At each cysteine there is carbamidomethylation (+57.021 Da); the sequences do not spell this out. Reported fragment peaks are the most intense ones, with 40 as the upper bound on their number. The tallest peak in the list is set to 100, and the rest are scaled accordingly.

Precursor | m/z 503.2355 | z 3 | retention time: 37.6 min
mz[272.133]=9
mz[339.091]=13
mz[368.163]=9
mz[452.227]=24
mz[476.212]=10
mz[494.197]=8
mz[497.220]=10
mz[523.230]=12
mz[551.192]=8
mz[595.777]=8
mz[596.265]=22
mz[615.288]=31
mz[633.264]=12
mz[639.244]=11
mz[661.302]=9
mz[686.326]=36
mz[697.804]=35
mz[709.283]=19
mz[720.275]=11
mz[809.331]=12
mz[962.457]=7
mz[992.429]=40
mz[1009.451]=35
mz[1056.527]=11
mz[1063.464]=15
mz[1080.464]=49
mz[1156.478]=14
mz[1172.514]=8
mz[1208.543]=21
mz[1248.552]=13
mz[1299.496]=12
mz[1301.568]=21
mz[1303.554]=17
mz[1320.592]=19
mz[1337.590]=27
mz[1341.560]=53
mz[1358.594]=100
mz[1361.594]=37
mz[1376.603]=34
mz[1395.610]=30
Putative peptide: none found
Precursor neutral mass: 1506.685 Da

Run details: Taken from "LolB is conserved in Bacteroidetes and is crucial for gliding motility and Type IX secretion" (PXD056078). This sample is of Flavobacterium johnsoniae origin. The peptides come from proteins digested with trypsin. These spectra were measured on timsTOF Pro.